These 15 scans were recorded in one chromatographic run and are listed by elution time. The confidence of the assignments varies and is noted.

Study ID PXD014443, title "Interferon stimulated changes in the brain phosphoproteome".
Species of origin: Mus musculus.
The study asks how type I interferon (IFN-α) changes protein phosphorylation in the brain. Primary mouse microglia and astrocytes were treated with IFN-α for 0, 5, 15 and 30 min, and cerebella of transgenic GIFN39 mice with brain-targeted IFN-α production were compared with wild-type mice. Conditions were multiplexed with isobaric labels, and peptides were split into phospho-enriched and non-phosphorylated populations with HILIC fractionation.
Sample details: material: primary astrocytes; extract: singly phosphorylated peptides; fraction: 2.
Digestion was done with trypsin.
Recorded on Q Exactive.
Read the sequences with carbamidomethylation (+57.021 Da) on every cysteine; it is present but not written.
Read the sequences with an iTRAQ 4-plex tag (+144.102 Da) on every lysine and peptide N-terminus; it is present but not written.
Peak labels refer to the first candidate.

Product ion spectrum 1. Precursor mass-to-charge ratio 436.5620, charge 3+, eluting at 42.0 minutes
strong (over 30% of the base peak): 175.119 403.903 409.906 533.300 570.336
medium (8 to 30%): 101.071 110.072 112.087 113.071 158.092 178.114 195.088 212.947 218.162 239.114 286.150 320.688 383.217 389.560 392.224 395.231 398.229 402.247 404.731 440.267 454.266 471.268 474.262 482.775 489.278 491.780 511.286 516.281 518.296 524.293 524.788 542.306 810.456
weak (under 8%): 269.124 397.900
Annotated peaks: 101.071 is immonium Q, 110.072 is immonium H, 112.087 is immonium R-NH3, 158.092 is y1-NH3, 175.119 is y1, 218.162 is a1, 239.114 is internal HT, 286.150 is y2-NH3, 320.688 is b4^2, 383.217 is b2, 402.247 is y3, 403.903 is p-H3PO4^3, 404.731 is b6-H3PO4^2, 454.266 is b7-H3PO4^2, 471.268 is y4-H3PO4, 482.775 is y8-H3PO4^2, 518.296 is b8-H3PO4^2, 570.336 is y5-H3PO4
Possible peptides: {"THTRVS(+79.97)VQR": "probable"}
Formula: C48[13C]3H91N19[15N]O18P
Species: Mus musculus

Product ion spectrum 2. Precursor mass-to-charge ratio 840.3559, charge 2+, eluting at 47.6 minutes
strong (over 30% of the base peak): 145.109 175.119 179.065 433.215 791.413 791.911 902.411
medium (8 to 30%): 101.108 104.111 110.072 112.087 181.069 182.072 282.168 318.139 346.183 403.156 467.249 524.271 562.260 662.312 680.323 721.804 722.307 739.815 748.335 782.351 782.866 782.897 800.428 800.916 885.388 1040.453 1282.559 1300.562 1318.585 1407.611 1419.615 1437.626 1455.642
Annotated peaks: 110.072 is immonium H, 112.087 is immonium R-NH3, 145.109 is cleaved tag, 175.119 is y1, 282.168 is b1, 346.183 is y4, 433.215 is y5, 467.249 is b3, 524.271 is b4, 562.260 is y6, 680.323 is b6-H3PO4, 748.335 is y7, 885.388 is y9-NH3, 902.411 is y9, 1300.562 is y14-H3PO4, 1407.611 is b14-H3PO4
Possible peptides: {"HGQGSS(+79.97)PGWESGGGR": "probable", "HGQGS(+79.97)SPGWESGGGR": "unlikely"}
Formula: C63[13C]3H99N23[15N]O26P
Species: Mus musculus

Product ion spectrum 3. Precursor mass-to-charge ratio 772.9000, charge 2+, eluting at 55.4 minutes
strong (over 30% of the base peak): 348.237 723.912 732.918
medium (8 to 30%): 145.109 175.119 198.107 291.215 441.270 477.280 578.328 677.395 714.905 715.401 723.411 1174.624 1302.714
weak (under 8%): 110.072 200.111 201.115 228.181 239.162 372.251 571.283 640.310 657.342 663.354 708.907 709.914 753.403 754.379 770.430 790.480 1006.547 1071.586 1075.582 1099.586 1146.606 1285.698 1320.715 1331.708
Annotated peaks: 145.109 is cleaved tag, 291.215 is y1, 348.237 is y2, 372.251 is b2, 441.270 is b3-H3PO4, 477.280 is y3, 578.328 is y4, 657.342 is b5-H3PO4, 677.395 is y5, 723.912 is p-H3PO4^2, 770.430 is b6-H3PO4, 790.480 is y6, 1006.547 is y8, 1075.582 is y9-H3PO4, 1099.586 is b9-H3PO4, 1146.606 is y10-H3PO4
Possible peptides: {"RAS(+79.97)SEIVTEGK": "probable", "RASS(+79.97)EIVTEGK": "unlikely"}
Formula: C56[13C]6H110N17[15N]2O24P
Species: Mus musculus

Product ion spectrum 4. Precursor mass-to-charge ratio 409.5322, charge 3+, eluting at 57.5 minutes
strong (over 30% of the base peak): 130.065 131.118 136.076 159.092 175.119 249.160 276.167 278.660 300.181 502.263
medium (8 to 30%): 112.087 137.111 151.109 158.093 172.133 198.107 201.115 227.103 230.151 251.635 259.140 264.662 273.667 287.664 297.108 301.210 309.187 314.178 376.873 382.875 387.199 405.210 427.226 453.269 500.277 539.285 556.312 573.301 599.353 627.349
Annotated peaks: 112.087 is immonium R-NH3, 151.109 is b1^2, 158.093 is y1-NH3, 159.092 is immonium W, 175.119 is y1, 227.103 is internal PE, 251.635 is y4^2, 259.140 is y2-NH3, 276.167 is y2, 278.660 is b3-H3PO4^2, 301.210 is b1, 314.178 is b4-H3PO4^2, 376.873 is p-H3PO4^3, 387.199 is y3-H2O, 405.210 is y3, 427.226 is b6-H3PO4^2, 502.263 is y4, 556.312 is b3-H3PO4, 573.301 is y5, 627.349 is b4-H3PO4
Possible peptides: {"RWS(+79.97)APETR": "confident"}
Formula: C47[13C]3H80N16[15N]O17P
Species: Mus musculus

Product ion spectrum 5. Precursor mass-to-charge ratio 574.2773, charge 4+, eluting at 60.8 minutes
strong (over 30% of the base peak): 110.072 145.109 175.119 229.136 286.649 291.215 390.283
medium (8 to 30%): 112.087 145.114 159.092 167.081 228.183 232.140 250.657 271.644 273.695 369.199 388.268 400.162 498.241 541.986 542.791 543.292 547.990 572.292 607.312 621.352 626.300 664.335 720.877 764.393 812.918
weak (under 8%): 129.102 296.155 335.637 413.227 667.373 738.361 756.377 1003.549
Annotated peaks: 110.072 is immonium H, 112.087 is immonium R-NH3, 145.109 is cleaved tag, 159.092 is immonium W, 175.119 is y1, 229.136 is b3-H3PO4^2, 232.140 is y2, 286.649 is b4-H3PO4^2, 335.637 is b4^2, 369.199 is y3, 498.241 is y4, 542.791 is y7^2, 543.292 is y7^2+i, 572.292 is b4-H3PO4, 607.312 is y8^2, 626.300 is y5, 664.335 is y9^2, 720.877 is y10^2, 756.377 is b6-H3PO4, 764.393 is y11^2, 812.918 is y12^2
Possible peptides: {"RSS(+79.97)DPSLNEKWQEHGR": "likely", "RS(+79.97)SDPSLNEKWQEHGR": "unlikely"}
Species: Mus musculus

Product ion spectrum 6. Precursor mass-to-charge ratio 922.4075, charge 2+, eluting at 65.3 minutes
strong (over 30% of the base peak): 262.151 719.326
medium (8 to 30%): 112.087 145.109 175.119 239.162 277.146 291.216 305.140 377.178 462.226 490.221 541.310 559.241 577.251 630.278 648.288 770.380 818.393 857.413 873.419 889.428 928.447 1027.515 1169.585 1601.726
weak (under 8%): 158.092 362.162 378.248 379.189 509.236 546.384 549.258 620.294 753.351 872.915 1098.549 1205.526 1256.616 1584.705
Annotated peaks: 112.087 is immonium R-NH3, 145.109 is cleaved tag, 158.092 is y1-NH3, 175.119 is y1, 262.151 is y2, 277.146 is a1, 305.140 is b1, 362.162 is b2, 377.178 is y3, 462.226 is a3, 490.221 is b3, 549.258 is a4, 559.241 is b4-H2O, 577.251 is b4, 620.294 is a5, 630.278 is b5-H2O, 648.288 is b5, 719.326 is b6, 770.380 is y8-H3PO4, 818.393 is b7, 857.413 is y9-H3PO4, 873.419 is p-H3PO4^2, 889.428 is b8, 928.447 is y10-H3PO4, 1027.515 is y11-H3PO4, 1098.549 is y12-H3PO4, 1169.585 is y13-H3PO4, 1256.616 is y14-H3PO4
Possible peptides: {"CGQSAAVASPGGS(+79.97)IDSR": "likely", "CGQSAAVAS(+79.97)PGGSIDSR": "unlikely"}
Species: Mus musculus

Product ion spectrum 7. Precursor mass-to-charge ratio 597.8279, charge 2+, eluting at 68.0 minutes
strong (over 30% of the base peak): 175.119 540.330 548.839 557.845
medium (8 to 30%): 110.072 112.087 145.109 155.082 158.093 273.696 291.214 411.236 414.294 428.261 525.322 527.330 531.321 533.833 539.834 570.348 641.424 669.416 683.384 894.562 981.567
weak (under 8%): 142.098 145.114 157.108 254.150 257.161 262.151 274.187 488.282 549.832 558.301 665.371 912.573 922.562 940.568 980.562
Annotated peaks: 112.087 is immonium R-NH3, 145.109 is cleaved tag, 155.082 is internal PG, 157.108 is y1-H2O, 158.093 is y1-NH3, 175.119 is y1, 254.150 is internal VPG, 257.161 is y2-NH3, 274.187 is y2, 411.236 is y4-NH3, 414.294 is b2, 428.261 is y4, 527.330 is y5, 548.839 is p-H3PO4^2, 570.348 is b4-H3PO4, 669.416 is b5-H3PO4, 683.384 is y7-H3PO4, 922.562 is b8-H3PO4
Possible peptides: {"LRSS(+79.97)VPGVR": "likely", "LRS(+79.97)SVPGVR": "unlikely"}
Species: Mus musculus

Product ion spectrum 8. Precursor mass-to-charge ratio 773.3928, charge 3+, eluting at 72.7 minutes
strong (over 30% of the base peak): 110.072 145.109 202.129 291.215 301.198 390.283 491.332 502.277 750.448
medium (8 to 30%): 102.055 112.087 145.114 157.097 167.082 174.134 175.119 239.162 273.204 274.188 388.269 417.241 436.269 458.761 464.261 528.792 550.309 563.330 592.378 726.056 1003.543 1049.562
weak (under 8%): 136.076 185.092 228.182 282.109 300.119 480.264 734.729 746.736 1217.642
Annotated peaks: 112.087 is immonium R-NH3, 136.076 is immonium Y, 145.109 is cleaved tag, 157.097 is internal PS-CO, 167.082 is internal PS-H2O, 174.134 is a1, 185.092 is internal PS, 202.129 is b1, 273.204 is a2, 274.188 is y1-NH3, 282.109 is internal PSD-H2O, 291.215 is y1, 300.119 is internal PSD, 301.198 is b2, 390.283 is y2, 417.241 is b6^2, 436.269 is a3, 458.761 is b7-H2O^2, 464.261 is b3, 491.332 is y3, 502.277 is b8-H3PO4^2, 563.330 is b4, 592.378 is y4, 750.448 is y6, 1003.543 is b8-H3PO4, 1049.562 is y9, 1217.642 is y11
Possible peptides: {"GVYVNRTS(+79.97)PAPSDSATTVK": "possible", "GVYVNRT(+79.97)SPAPSDSATTVK": "possible"}
Species: Mus musculus

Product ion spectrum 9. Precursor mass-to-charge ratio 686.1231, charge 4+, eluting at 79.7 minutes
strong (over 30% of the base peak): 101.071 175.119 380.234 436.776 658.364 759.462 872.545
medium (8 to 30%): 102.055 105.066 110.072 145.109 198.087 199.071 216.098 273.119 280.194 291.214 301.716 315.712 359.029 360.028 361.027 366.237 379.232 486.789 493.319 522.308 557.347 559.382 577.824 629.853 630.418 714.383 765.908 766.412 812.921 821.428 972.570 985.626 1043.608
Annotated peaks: 101.071 is immonium Q, 102.055 is immonium E, 145.109 is cleaved tag, 175.119 is y1, 198.087 is internal QS-H2O, 216.098 is internal QS, 273.119 is internal SQG, 280.194 is b3^2, 315.712 is b4^2, 380.234 is b5^2, 436.776 is b6^2, 486.789 is y8-H3PO4^2, 493.319 is b7^2, 522.308 is y9-H3PO4^2, 557.347 is b8^2, 559.382 is b3, 629.853 is y11-H3PO4^2, 630.418 is b4, 658.364 is y12-H3PO4^2, 759.462 is b5, 765.908 is y14-H3PO4^2, 766.412 is y14-H3PO4^2+i, 872.545 is b6, 972.570 is y8-H3PO4, 985.626 is b7, 1043.608 is y9-H3PO4
Possible peptides: {"KAAAELLQSQGSQAGGS(+79.97)QTLKR": "possible", "KAAAELLQSQGSQAGGSQT(+79.97)LKR": "possible"}
Species: Mus musculus

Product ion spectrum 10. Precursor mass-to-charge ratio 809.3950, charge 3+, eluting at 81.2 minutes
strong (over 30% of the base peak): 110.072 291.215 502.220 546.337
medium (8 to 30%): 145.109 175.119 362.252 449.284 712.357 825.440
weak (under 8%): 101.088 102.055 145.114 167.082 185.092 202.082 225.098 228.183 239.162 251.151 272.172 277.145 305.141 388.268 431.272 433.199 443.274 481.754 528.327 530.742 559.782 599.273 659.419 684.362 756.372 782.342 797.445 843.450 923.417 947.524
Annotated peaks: 110.072 is immonium H, 145.109 is cleaved tag, 167.082 is internal PS-H2O, 185.092 is internal PS, 202.082 is internal SN, 225.098 is internal HS, 251.151 is internal LH, 277.145 is a1, 291.215 is y1, 305.141 is b1, 362.252 is y2, 431.272 is y3-H2O, 433.199 is b2, 449.284 is y3, 481.754 is b7-H3PO4^2, 502.220 is b3-H3PO4, 528.327 is y4-H2O, 530.742 is b7^2, 546.337 is y4, 599.273 is b4-H3PO4, 659.419 is y5, 712.357 is b5-H3PO4, 825.440 is b6-H3PO4, 923.417 is b6, 947.524 is y8
Possible peptides: {"CQS(+79.97)PILHSSSSASSNIPSAK": "confident"}
Formula: C92[13C]6H165N28[15N]2O37PS
Species: Mus musculus

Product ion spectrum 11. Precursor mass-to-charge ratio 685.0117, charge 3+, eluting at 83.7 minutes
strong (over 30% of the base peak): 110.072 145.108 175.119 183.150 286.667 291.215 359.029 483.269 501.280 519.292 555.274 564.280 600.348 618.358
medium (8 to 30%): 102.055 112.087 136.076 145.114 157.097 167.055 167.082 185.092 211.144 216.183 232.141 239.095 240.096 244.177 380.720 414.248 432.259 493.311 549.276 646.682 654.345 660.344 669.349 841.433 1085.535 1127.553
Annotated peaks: 112.087 is immonium R-NH3, 145.108 is cleaved tag, 157.097 is internal PS-CO, 167.082 is internal PS-H2O, 175.119 is y1, 183.150 is internal PL-CO, 185.092 is internal PS, 211.144 is internal PL, 216.183 is a1, 232.141 is y2, 244.177 is b1, 286.667 is y5^2, 414.248 is b3-H2O, 432.259 is b3, 501.280 is b4-H2O, 519.292 is b4, 564.280 is y12-H3PO4^2, 600.348 is b5-H2O, 618.358 is b5, 669.349 is y14-H3PO4^2, 1127.553 is y12-H3PO4
Possible peptides: {"VTSSVPLPSGGTSS(+79.97)PSRGR": "likely", "VTSSVPLPSGGTS(+79.97)SPSRGR": "unlikely", "VTSSVPLPS(+79.97)GGTSSPSRGR": "unlikely"}

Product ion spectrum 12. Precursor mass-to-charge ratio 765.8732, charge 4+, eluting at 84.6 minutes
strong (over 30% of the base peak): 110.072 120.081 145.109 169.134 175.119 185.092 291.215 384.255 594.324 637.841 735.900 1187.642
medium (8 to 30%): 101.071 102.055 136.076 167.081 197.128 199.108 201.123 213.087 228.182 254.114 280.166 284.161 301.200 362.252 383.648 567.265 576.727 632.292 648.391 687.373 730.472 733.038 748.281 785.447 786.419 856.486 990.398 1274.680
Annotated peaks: 102.055 is immonium E, 110.072 is immonium H, 120.081 is immonium F, 145.109 is cleaved tag, 167.081 is internal SP-H2O, 169.134 is internal PV-CO, 175.119 is y1, 185.092 is internal SP, 197.128 is internal PV, 199.108 is internal TP, 201.123 is internal TV, 284.161 is internal PVS, 383.648 is b5^2, 567.265 is b4-H3PO4, 594.324 is y9^2, 637.841 is y10^2, 648.391 is y4, 687.373 is y11^2, 735.900 is y12^2, 748.281 is b5-H2O, 785.447 is y5, 786.419 is y13^2, 856.486 is y6, 1187.642 is y9, 1274.680 is y10
Possible peptides: {"HS(+79.97)SETFSSTTTVTPVSPSFAHNSKR": "possible", "HSS(+79.97)ETFSSTTTVTPVSPSFAHNSKR": "unlikely"}
Species: Mus musculus

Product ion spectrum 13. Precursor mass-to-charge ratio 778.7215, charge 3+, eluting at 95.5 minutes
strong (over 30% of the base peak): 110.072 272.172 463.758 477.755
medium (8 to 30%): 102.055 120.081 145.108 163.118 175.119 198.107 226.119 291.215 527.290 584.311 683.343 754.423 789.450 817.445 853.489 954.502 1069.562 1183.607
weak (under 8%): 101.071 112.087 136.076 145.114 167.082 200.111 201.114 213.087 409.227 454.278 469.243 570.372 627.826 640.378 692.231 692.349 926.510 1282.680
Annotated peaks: 101.071 is immonium Q, 102.055 is immonium E, 110.072 is immonium H, 112.087 is immonium R-NH3, 120.081 is immonium F, 145.108 is cleaved tag, 175.119 is y1, 272.172 is y2, 409.227 is b6^2, 454.278 is y4-H3PO4, 469.243 is b7-NH3^2, 477.755 is b7^2, 527.290 is b8^2, 584.311 is b9^2, 627.826 is b10^2, 640.378 is y6-H3PO4, 683.343 is b11-H2O^2, 692.349 is b11^2, 754.423 is y7-H3PO4, 789.450 is a6, 817.445 is b6, 853.489 is y8-H3PO4, 926.510 is a7, 954.502 is b7, 1069.562 is y10-H3PO4, 1183.607 is y11-H3PO4, 1282.680 is y12-H3PO4
Possible peptides: {"RPGQSFHVNSEVNSVLS(+79.97)PR": "confident"}
Formula: C94[13C]3H157N31[15N]O33P
Species: Mus musculus

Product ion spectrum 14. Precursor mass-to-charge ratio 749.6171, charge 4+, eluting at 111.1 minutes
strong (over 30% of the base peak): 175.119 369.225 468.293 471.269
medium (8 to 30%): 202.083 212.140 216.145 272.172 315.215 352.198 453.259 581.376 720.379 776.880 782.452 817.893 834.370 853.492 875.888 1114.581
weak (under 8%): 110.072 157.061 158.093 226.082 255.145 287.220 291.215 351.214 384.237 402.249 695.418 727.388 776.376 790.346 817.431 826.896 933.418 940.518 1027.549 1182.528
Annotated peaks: 158.093 is y1-NH3, 175.119 is y1, 202.083 is internal SN, 216.145 is b1, 255.145 is y2-NH3, 272.172 is y2, 287.220 is a2, 315.215 is b2, 351.214 is y3-H2O, 352.198 is y3-NH3, 369.225 is y3, 384.237 is b3-H2O, 402.249 is b3, 468.293 is y4, 471.269 is b4-H3PO4, 581.376 is y5, 695.418 is y6, 727.388 is y15-NH3^2, 782.452 is y7, 790.346 is b14-NH3^2, 834.370 is b15^2, 853.492 is y8, 875.888 is b16-H2O^2, 933.418 is b8-H3PO4, 940.518 is y9, 1027.549 is y10, 1114.581 is y11
Possible peptides: {"AVSS(+79.97)PPTS(+79.97)PRPGSAATISSSASNIVPPR": "likely", "AVSS(+79.97)PPTSPRPGS(+79.97)AATISSSASNIVPPR": "unlikely", "AVSS(+79.97)PPT(+79.97)SPRPGSAATISSSASNIVPPR": "unlikely"}
Species: Mus musculus

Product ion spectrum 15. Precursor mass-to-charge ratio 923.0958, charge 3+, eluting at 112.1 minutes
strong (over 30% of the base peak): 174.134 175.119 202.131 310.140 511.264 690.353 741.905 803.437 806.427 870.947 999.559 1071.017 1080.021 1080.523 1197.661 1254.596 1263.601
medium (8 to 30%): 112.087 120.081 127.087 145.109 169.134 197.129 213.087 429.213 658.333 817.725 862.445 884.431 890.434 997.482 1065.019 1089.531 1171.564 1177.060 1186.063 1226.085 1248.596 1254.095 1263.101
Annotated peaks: 112.087 is immonium R-NH3, 120.081 is immonium F, 145.109 is cleaved tag, 169.134 is internal PV-CO, 174.134 is a1, 175.119 is y1, 197.129 is internal PV, 202.131 is b1, 213.087 is internal PD, 310.140 is internal PPD, 511.264 is b4, 658.333 is b5, 690.353 is y8, 741.905 is y15^2, 803.437 is y9, 806.427 is y16^2, 870.947 is y17^2, 890.434 is p-H3PO4^3, 999.559 is y11, 1080.021 is y21-H3PO4^2, 1080.523 is y21-H3PO4^2+i, 1186.063 is y23-H3PO4^2, 1197.661 is y13
Possible peptides: {"GPPDFS(+79.97)SDEEREPTPVLGSGASVGR": "likely", "GPPDFSS(+79.97)DEEREPTPVLGSGASVGR": "unlikely"}
Species: Mus musculus